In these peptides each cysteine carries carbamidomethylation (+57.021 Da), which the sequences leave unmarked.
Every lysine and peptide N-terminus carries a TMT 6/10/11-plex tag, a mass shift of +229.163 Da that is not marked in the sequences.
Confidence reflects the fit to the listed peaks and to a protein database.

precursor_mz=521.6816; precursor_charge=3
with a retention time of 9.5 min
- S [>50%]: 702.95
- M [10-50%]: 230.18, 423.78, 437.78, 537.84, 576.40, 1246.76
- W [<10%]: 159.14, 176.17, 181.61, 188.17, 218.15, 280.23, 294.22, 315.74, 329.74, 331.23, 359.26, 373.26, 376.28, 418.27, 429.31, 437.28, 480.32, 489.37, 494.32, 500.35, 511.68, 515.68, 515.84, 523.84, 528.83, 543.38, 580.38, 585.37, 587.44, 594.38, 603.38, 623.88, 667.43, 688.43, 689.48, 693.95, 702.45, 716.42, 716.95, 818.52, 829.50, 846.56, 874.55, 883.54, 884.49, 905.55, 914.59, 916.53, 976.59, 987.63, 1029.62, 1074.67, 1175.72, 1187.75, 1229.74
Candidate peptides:
1. KASEISIK [almost certain, 99%]
Modifications: only the fixed ones; Molecular formula: C62[13C]12H130N13[15N]3O19; Share of listed intensity explained: 36%; Taxon: Escherichia coli; Measured neutral mass: 1562.023 Da
Matched peaks:
* 294.22 = b1++
* 329.74 = b2++
* 373.26 = b3++
* 376.28 = y1
* 437.78 = b4++
* 489.37 = y2
* 494.32 = b5++
* 515.68 = precursor-H2O+++
* 528.83 = b6-H2O++
* 537.84 = b6++
* 576.40 = y3
* 585.37 = b7-H2O++
* 587.44 = b1
* 594.38 = b7++
* 689.48 = y4
* 818.52 = y5
* 846.56 = a4
* 874.55 = b4
* 905.55 = y6
* 976.59 = y7
* 987.63 = b5
* 1074.67 = b6
* 1187.75 = b7

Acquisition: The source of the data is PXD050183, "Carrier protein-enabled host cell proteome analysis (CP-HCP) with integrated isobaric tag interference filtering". Sample species: Escherichia coli. Sample details: strain: DH5-alpha; material: cell lysate digest; medium: LB broth. Digestion: trypsin. Instrument = Orbitrap Fusion; fragmentation = HCD.